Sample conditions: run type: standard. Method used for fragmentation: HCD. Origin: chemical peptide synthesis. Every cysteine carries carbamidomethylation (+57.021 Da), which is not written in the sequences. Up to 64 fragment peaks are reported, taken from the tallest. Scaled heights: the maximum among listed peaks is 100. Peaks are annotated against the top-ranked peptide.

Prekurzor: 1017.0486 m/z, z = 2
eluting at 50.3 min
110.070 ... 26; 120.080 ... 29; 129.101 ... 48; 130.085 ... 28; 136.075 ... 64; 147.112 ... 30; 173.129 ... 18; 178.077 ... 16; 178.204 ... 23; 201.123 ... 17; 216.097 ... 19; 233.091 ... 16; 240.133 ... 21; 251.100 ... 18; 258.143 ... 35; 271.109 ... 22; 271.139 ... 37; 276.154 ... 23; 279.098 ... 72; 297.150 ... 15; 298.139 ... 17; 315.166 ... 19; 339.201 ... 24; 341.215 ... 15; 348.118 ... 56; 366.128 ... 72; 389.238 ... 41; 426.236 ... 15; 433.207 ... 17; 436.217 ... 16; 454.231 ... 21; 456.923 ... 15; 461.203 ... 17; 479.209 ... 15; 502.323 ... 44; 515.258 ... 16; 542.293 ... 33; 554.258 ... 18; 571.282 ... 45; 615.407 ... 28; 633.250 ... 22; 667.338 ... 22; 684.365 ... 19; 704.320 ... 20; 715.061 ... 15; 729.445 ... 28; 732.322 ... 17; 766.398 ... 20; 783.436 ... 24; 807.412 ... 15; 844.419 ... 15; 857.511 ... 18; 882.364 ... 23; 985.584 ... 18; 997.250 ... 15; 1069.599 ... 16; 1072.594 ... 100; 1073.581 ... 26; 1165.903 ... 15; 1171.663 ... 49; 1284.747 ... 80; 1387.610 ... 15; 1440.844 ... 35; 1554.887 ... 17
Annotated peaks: 1072.59 (y9) | 1284.75 (y11) | 279.10 (b2) | 366.13 (b3) | 136.08 (Imm-Y) | 348.12 (b3-H2O) | 1171.66 (y10) | 129.10 (y1-H2O) | 502.32 (y4) | 389.24 (y3) | 271.14 (internal NGV) | 1440.84 (y13) | 258.14 (y2-H2O) | 147.11 (y1) | 130.09 (y1-NH3) | 729.45 (y6) | 615.41 (y5) | 276.15 (y2) | 633.25 (b6-NH3) | 216.10 (internal SQ) | 315.17 (internal SLN) | 985.58 (y8) | 173.13 (internal SL-CO) | 251.10 (a2) | 857.51 (y7) | 461.20 (b4-H2O) | 1554.89 (y14) | 201.12 (internal SL) | 732.32 (b7-NH3) | 844.42 (b8-H2O) | 341.22 (internal NLL) | 479.21 (b4)
Best match: YDSLNGVLVSQQNLLLEK
ID confidence: very strong, 99%
Close rivals: nothing close
Chemical formula: C90H149N23O30
Precursor mass error: -0.7 ppm
Explained intensity: 63%
Stretches of unproven order: Y1-D2, G6-V7